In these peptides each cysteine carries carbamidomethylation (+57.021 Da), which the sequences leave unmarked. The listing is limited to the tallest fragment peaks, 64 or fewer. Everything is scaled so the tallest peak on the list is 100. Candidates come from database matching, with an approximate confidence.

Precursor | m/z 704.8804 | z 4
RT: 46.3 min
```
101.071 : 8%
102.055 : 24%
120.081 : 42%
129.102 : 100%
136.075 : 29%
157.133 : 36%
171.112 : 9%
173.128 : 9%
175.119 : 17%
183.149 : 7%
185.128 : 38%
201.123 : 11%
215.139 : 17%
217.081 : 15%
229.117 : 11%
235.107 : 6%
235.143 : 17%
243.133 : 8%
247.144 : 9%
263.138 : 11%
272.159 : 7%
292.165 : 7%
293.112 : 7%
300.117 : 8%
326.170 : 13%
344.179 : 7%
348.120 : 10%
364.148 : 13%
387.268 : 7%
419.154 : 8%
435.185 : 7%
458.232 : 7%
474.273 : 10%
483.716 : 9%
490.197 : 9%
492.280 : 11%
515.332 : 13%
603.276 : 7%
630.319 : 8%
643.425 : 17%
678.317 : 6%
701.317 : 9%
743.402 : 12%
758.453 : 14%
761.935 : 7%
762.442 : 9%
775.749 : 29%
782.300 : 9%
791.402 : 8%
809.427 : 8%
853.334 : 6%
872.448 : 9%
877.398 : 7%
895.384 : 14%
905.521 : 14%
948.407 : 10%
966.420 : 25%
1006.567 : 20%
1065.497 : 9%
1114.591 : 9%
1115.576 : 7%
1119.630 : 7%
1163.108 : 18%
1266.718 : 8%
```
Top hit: KYVTPSDFDQLKQFLTFDKQVLR
Posterior probability: 99%
Molecular formula: C131H202N32O37 | Monoisotopic mass: 2815.4909 Da | Intensity explained: 38% | Protein match: EF-hand domain-containing protein 1 (EFHC1, Q5JVL4) | Species: Homo sapiens
Peaks accounted for: immonium Q = 101.071 | immonium F = 120.081 | immonium Y = 136.075 | y1 = 175.119 | b2 = 292.165 | int. PSD = 300.117 | int. TFD = 364.148 | y3 = 387.268 | b4-H2O = 474.273 | b4 = 492.280 | y4 = 515.332 | y5 = 643.425 | y18^3+ = 743.402 | y6 = 758.453 | y12^2+ = 761.935 | y12^2+ 13C = 762.442 | y19^3+ = 775.749 | b7 = 791.402 | y20^3+ = 809.427 | y7 = 905.521 | y8 = 1006.567 | y18^2+ = 1114.591 | y19^2+ = 1163.108 | y10 = 1266.718

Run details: The sample was prepared from Homo sapiens. The digest was prepared with trypsin. Fragmentation method: HCD.